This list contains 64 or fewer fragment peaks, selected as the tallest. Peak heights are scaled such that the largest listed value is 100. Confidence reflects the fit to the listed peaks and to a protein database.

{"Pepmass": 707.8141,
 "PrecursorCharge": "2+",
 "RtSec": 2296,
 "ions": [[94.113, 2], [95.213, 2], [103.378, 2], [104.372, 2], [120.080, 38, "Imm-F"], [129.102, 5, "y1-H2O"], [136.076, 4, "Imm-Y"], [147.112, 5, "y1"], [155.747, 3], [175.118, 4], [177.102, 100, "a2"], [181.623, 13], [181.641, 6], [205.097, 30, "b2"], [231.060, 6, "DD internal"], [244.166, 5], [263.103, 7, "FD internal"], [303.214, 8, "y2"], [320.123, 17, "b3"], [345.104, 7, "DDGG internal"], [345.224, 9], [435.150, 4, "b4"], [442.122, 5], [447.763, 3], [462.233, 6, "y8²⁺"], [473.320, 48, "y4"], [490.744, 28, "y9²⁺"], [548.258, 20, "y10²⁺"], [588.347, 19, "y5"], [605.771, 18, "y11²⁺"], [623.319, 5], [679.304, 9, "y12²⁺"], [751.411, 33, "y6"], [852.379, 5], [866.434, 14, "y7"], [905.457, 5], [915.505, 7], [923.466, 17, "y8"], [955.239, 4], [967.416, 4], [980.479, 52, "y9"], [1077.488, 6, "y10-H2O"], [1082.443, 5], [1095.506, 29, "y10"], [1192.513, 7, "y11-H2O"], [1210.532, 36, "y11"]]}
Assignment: GFDDGGDYDGIRK (firm, 99%)
Modifications: none
Molecular formula: C60H87N17O23
Precursor mass error: -1.7 ppm
Backbone bonds with an ion: 11 of 12
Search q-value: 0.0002
Measured neutral mass: 1413.614 Da

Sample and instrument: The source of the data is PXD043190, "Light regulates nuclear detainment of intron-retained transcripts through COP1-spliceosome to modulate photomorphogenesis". The origin of the sample is Arabidopsis thaliana. The peptides result from digestion with trypsin. Instrument used: Orbitrap Fusion. Fragmentation used: HCD.